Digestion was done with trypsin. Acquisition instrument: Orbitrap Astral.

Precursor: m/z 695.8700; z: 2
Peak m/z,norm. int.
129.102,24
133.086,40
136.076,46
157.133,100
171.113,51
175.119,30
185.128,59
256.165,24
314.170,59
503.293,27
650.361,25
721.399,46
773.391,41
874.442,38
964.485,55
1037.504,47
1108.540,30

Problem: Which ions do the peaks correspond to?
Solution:
157.133	a2
175.119	y1
185.128	b2
314.170	b3
503.293	y4
650.361	y5
721.399	y6
964.485	y8

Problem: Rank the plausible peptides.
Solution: AIEINEAFQISR (secure)
Probably mixed in: VALAYTPDTVWR/2 at m/z 696.37, with b2 171.113, y6 773.391, y7 874.442, y8 1037.504, y9 1108.540